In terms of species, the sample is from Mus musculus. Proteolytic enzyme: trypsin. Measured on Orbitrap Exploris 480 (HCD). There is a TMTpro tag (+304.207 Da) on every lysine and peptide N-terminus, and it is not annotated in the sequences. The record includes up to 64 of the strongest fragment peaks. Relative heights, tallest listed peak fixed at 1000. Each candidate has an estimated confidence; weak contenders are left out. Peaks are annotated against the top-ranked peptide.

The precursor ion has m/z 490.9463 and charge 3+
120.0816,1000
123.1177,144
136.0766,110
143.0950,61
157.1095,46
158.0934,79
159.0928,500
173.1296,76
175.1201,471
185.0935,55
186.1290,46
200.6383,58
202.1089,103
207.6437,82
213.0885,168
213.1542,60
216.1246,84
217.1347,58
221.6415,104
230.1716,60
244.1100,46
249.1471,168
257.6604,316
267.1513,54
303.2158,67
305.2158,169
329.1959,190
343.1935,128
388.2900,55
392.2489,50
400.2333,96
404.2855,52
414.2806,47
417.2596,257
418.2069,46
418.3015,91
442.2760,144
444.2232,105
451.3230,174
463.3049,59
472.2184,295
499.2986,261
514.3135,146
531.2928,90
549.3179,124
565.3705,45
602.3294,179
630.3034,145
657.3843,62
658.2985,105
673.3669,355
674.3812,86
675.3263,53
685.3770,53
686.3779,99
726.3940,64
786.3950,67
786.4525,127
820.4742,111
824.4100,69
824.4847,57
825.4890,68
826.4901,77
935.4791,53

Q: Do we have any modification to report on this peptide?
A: Nope.

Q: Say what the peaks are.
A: imm W at 159.0928, y1 at 175.1201, y6 at 673.3669, b2 at 499.2986, y5 at 602.3294, whole tag at 305.2158, b1 at 442.2760, b3(2+) at 343.1935, y7 at 786.4525, b1(2+) at 221.6415, y4 at 531.2928, y1-NH3 at 158.0934, a3 at 657.3843, b3 at 685.3770, a1 at 414.2806, y1-H2O at 157.1095, y3 at 418.2069

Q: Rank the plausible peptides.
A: HGWLAALQDR - 99%

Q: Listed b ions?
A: b1, b2 and b3.